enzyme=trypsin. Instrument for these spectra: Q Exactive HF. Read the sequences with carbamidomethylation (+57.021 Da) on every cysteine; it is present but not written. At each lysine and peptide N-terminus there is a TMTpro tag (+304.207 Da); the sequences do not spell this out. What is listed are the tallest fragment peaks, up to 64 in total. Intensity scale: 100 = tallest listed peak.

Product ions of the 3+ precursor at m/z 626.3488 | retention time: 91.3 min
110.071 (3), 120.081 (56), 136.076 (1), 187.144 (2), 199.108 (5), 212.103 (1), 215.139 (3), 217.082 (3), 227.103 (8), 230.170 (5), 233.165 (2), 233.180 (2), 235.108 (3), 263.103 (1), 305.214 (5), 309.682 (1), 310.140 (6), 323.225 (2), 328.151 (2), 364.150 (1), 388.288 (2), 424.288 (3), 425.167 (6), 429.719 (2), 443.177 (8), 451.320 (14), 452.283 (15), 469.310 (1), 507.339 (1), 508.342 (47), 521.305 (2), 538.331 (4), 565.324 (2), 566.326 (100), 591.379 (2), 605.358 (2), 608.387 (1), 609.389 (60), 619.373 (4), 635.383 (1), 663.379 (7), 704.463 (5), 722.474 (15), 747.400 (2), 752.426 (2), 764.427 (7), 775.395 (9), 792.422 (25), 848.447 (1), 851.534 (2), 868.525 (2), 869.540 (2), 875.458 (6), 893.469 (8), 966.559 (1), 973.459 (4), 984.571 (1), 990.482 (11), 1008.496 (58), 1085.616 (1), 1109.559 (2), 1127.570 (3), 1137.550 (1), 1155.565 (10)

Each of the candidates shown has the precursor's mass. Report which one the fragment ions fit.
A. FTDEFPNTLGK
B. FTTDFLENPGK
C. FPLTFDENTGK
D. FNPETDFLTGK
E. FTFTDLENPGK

Option: D; peptide: FNPETDFLTGK.

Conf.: 99%
Peak identities: 120.081 [imm(F)], 187.144 [int(LT-CO)], 199.108 [int(PE-CO)], 212.103 [int(NP)], 215.139 [int(LT)], 217.082 [int(TD)], 227.103 [int(PE)], 235.108 [int(DF-CO)], 263.103 [int(DF)], 305.214 [intact tag], 310.140 [int(PET-H2O)], 328.151 [int(PET)], 364.150 [int(TDF)], 424.288 [a1+], 443.177 [int(PETD)], 451.320 [y1+], 452.283 [b1+], 508.342 [y2+], 538.331 [a2+], 566.326 [b2+], 591.379 [y3-H2O+], 609.389 [y3+], 635.383 [a3+], 663.379 [b3+], 704.463 [y4-H2O+], 722.474 [y4+], 764.427 [a4+], 775.395 [b4-NH3+], 792.422 [b4+], 851.534 [y5-H2O+], 869.540 [y5+], 875.458 [b5-H2O+], 893.469 [b5+], 966.559 [y6-H2O+], 984.571 [y6+], 990.482 [b6-H2O+], 1008.496 [b6+], 1085.616 [y7+], 1127.570 [a7+], 1137.550 [b7-H2O+], 1155.565 [b7+]